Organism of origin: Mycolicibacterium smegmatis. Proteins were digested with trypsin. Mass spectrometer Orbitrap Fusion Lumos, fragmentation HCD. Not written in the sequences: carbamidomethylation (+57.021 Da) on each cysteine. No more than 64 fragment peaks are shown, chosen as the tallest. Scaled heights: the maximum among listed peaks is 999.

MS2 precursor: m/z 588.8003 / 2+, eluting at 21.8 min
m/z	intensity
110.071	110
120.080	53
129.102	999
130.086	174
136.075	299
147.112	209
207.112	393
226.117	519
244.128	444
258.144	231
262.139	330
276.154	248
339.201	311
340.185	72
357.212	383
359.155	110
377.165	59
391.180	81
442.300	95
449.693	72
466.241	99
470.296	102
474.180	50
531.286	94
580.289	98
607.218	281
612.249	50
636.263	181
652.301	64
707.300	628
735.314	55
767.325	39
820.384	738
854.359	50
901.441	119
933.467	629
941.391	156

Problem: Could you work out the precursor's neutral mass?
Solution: 1175.586 Da, from (m/z − 1.00728) × 2.

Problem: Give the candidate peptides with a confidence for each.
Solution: {"DKLLANMDEK": "99%"}

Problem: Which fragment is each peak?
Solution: {"y1-H2O": 129.10, "y7": 820.38, "y8": 933.47, "y6": 707.30, "b2-H2O": 226.12, "b2": 244.13, "b3": 357.21, "b3-H2O": 339.20, "y2": 276.15, "y2-H2O": 258.14, "y1": 147.11, "y5": 636.26, "y1-NH3": 130.09, "b8": 901.44, "b4": 470.30, "prec-NH3++": 580.29, "a4": 442.30, "y9++": 531.29, "y3": 391.18, "b3-NH3": 340.19}

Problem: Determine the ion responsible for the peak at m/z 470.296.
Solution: mz=470.296; ion=b4; description=the first 4 residues (DKLL), charge 1+

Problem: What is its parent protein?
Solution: 3-oxoacyl-acyl-carrier protein reductase FabG4 (fabG4, I7G1P3), residues 297 to 306.

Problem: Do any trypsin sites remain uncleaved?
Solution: Missed cleavages: 1; C-terminal to K2.